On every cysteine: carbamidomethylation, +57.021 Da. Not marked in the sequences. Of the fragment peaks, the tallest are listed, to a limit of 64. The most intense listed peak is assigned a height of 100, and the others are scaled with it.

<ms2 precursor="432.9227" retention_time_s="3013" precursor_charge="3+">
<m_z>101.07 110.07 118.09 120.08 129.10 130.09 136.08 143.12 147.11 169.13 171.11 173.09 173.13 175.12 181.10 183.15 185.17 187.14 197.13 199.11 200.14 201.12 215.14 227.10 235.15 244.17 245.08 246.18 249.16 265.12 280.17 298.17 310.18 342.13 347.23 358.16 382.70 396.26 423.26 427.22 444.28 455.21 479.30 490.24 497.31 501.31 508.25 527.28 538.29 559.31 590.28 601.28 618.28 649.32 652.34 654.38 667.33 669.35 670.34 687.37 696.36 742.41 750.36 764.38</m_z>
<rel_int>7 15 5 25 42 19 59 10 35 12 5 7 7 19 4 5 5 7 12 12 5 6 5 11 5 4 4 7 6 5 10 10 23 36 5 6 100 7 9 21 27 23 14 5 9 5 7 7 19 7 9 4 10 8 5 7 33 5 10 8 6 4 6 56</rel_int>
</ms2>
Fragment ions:
Q immonium: 101.07
y1-H2O: 129.10
y1-NH3: 130.09
y1: 147.11
b2: 200.14
y2: 246.18
b5++: 249.16
b3-NH3: 280.17
y3: 347.23
b4: 396.26
y4: 444.28
b5-H2O: 479.30
b5: 497.31
y5: 559.31
y6-H2O: 669.35
y6-NH3: 670.34
y6: 687.37
Best candidate: KAPVTLQDPTVK
Estimated probability: 0.99
Close rivals: n/a
Precursor mass error: +1.1 ppm
Intensity explained: 25%
Bond coverage: 9 of 11
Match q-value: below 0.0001
Source protein: FAD-binding FR-type domain-containing protein (DPMN_001140, A0A9D4RST1)

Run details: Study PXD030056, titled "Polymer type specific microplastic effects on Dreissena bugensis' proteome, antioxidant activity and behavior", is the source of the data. This one is from Dreissena rostriformis bugensis. Proteins were cut into peptides with trypsin. What were the spectra measured on? Q Exactive HF-X.